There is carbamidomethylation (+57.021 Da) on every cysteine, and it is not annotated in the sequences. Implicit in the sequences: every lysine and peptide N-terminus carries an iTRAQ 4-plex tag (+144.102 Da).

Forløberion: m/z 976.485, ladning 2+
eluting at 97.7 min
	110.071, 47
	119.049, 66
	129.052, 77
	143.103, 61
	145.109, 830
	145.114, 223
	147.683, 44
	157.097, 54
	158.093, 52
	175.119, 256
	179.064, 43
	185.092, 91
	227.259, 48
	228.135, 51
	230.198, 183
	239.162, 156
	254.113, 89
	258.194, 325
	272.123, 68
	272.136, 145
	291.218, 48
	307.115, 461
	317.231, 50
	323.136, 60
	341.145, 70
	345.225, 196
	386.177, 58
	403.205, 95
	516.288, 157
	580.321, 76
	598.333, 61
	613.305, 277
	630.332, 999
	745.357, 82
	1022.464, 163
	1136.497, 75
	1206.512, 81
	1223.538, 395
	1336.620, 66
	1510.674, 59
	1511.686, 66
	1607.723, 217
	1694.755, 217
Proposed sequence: ISPSSLSNNYN[+0.9840]NINNR
Certainty: 0.98
Mods: deamidation on N11; Calculated mass: 1950.9517 Da; Matched intensity: 79%; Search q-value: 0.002; Protein match: Ubiquitin carboxyl-terminal hydrolase 15 (Usp15, Q8R5H1); Organism: Mus musculus; Measured neutral mass: 1950.955 Da; Residues whose order the peaks leave open: N9-Y10
Peaks accounted for: 145.109 (intact tag); 157.097 (int. SP-28); 158.093 (y1-17); 175.119 (y1); 185.092 (int. SP); 228.135 (int. NI); 230.198 (a1); 254.113 (int. SPS-18); 258.194 (b1); 272.123 (int. SPS); 272.136 (y2-17); 317.231 (a2); 345.225 (b2); 386.177 (y3-17); 403.205 (y3); 516.288 (y4); 598.333 (b5-18); 613.305 (y5-17); 630.332 (y5); 745.357 (y6); 1022.464 (y8); 1136.497 (y9); 1206.512 (y10-17); 1223.538 (y10); 1336.620 (y11); 1510.674 (y13); 1511.686 (y13+i); 1607.723 (y14); 1694.755 (y15)

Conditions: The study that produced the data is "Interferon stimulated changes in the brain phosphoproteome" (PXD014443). Biological source: Mus musculus. The sample: material: primary astrocytes; extract: singly phosphorylated peptides; fraction: 2. The digest was prepared with trypsin. Measured on Q Exactive.